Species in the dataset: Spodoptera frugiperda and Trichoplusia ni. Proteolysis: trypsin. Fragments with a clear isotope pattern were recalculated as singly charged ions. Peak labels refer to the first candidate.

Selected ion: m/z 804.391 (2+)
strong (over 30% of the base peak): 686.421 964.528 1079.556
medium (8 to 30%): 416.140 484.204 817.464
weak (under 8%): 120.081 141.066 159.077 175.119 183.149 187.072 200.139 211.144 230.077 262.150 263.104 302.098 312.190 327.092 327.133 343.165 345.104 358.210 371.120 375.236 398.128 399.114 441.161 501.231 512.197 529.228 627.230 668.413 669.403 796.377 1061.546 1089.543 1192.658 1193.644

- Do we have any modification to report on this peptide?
  Nope.

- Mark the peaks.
  Imm-F at 120.081 | a2 at 159.077 | y1 at 175.119 | b2 at 187.072 | internal DN at 230.077 | y2 at 262.150 | internal DF at 263.104 | b3 at 302.098 | internal PTI at 312.190 | internal DNI at 343.165 | internal DDN at 345.104 | y3-NH3 at 358.210 | y3 at 375.236 | b4-H2O at 398.128 | b4-NH3 at 399.114 | b4 at 416.140 | a5 at 501.231 | b5-NH3 at 512.197 | b5 at 529.228 | b6-NH3 at 627.230 | y6-H2O at 668.413 | y6-NH3 at 669.403 | y6 at 686.421 | y7 at 817.464 | y8 at 964.528 | y9-H2O at 1061.546 | y9 at 1079.556 | y10 at 1192.658

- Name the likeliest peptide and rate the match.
  ADDNIDFMPTILSR, 99%